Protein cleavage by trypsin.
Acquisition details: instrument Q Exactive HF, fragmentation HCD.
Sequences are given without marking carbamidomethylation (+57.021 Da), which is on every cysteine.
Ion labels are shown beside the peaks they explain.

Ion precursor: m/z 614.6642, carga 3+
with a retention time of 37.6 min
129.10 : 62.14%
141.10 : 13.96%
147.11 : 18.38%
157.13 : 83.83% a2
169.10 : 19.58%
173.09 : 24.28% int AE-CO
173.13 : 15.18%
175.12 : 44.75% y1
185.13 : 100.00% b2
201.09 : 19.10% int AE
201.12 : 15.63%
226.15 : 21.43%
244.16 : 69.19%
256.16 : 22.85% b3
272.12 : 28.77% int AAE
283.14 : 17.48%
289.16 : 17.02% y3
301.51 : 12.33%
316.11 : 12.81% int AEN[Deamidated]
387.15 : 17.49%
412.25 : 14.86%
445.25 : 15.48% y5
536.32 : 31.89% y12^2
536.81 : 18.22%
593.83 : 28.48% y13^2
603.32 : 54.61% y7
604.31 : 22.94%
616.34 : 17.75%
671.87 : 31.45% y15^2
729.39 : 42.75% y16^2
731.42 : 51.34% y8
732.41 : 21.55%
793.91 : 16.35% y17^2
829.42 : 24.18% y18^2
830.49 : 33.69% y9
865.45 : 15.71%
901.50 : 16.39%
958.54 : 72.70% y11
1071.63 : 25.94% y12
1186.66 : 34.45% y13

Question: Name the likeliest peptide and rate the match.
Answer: LAAEN[Deamidated]GVDLGAVKGTGVGGR (99%)

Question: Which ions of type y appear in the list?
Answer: y1, y3, y5, y7, y8, y9, y11, y12, y13, y15, y16, y17 and y18.

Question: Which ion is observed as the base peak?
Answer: m/z 185.13 is identified as b2, representing the first 2 residues (LA), charge 1+.